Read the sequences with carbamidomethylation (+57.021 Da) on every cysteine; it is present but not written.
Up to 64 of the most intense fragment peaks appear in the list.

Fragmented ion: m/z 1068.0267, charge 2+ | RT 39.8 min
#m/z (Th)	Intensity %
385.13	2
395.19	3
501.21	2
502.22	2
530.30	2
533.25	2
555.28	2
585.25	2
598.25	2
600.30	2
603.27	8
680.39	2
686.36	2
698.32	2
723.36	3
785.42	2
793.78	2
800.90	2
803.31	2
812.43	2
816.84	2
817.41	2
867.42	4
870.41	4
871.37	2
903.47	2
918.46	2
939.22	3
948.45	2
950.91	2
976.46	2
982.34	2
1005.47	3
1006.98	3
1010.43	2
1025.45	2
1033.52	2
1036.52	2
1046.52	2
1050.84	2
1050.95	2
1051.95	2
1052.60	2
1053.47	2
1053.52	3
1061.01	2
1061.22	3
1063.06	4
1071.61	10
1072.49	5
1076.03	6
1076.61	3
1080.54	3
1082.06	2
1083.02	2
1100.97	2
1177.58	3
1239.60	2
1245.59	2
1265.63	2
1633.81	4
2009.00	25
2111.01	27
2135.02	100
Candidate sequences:
- TGDEVTGPINLGNPVEFTM(+15.99)K (confidence 0.90)
Molecular formula: C92H147N23O33S; Calculated monoisotopic mass: 2134.0252 Da; Share of listed intensity explained: 44%; Bonds covered: 5 of 19; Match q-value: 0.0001; Source protein: dTDP-glucose 4,6-dehydratase (CCNA_01204, A0A0H3C7D3); Neutral mass: 2134.039 Da; Order not fixed by the main ion series: T1-V5, G7-I9, N10-N13, P14-F17, T18-K20
Fragment ions: {"b4-H2O": 385.13, "y3": 395.19, "b5": 502.22, "b6-H2O": 585.25, "b6": 603.27, "y15++": 817.41, "y7": 867.42, "b9": 870.41, "b11-NH3": 1080.54, "y11": 1265.63, "y15": 1633.81, "parent": 2135.02}

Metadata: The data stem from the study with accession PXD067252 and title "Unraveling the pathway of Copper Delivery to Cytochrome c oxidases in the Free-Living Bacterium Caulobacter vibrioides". Sample organism: Caulobacter vibrioides NA1000. Sample details: strain: NA1000; material: whole cells. Protein digestion was performed with trypsin. The instrument used was timsTOF Pro.